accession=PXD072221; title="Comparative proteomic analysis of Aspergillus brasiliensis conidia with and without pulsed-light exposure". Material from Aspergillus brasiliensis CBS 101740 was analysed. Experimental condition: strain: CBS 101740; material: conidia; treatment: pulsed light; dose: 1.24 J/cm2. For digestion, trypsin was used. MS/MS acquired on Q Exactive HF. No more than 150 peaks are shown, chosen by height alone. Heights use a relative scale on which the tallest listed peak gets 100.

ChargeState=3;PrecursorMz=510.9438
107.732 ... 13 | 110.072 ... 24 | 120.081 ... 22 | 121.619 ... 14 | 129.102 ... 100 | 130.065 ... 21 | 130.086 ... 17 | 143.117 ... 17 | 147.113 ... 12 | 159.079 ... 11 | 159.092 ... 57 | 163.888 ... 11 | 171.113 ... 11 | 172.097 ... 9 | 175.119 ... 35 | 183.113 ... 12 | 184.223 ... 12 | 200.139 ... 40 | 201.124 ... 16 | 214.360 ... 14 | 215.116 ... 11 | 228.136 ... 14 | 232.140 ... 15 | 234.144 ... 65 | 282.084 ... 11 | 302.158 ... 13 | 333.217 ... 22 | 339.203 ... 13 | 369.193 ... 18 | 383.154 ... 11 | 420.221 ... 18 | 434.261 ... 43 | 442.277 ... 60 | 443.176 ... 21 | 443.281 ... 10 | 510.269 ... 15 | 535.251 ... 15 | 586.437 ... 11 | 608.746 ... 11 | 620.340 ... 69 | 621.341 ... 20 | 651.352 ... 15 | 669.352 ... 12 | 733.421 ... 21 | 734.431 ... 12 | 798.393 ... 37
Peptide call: NLKPDTEIWTVSK [99%]
PTMs: none
Error: +0.4 ppm
Cleavages seen: 8 of 12
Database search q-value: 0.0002
Source protein: CENP-V/GFA domain-containing protein (ASPBRDRAFT_131017, A0A1L9UD32)
Species: Aspergillus brasiliensis
Peak assignments: 147.113: y1 | 234.144: y2 | 333.217: y3 | 434.261: y4 | 620.340: y5 | 733.421: y6 | 228.136: b2 | 669.352: b6 | 798.393: b7 | 129.102: y1-H2O | 130.086: y1-NH3 | 302.158: y5-NH3(2+) | 339.203: b3-NH3 | 651.352: b6-H2O | 200.139: a2 | 183.113: internal TV-H2O | 201.124: internal TV | 443.176: internal PDTE | 159.092: imm. W | 621.341: y5 13C | 734.431: y6 13C